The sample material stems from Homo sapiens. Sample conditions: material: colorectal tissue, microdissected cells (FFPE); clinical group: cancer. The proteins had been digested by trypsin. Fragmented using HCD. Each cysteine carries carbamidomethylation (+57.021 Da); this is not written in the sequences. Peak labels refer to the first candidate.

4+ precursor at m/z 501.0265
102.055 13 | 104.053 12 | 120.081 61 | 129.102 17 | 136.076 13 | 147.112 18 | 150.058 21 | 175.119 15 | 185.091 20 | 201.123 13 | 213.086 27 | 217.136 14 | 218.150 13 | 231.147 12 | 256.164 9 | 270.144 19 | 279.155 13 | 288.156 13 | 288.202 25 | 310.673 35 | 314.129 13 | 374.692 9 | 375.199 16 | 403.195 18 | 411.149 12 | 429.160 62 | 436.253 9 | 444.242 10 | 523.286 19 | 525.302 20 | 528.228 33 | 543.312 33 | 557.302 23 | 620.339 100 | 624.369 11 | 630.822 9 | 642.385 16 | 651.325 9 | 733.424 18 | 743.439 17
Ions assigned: y1 +K = 147.112, y2 +A = 218.150, y4 +FA = 436.253, y5 +S = 523.286, y6 +P = 620.339, y6 2+ = 310.673, y7 +L = 733.424, y12 2+ = 630.822, b3 +SSL = 288.156, b5 +VG = 444.242, b6 +V = 543.312, b7 +V = 642.385, y1-H2O = 129.102, y2-NH3 = 201.123, b3-H2O = 270.144, b6-H2O = 525.302, b7-H2O = 624.369, int. PS = 185.091, int. PD = 213.086, int. VGV = 256.164, int. PSFA = 403.195, int. PDTD = 429.160, int. PDTDV = 528.228, imm(F) = 120.081
Top candidate: SSLVGVVVPDTDVLPSFAAK
Confidence in the match: high
Runners-up: none close
Mods: none
Calculated mass: 2000.0830 Da
Mass error: -3.1 ppm
Cleavages seen: 11 of 19
Organism: Homo sapiens
Measured neutral mass: 2000.077 Da
Residues whose order the peaks leave open: S1-L3, V4-G5, P9-V13, F17-A18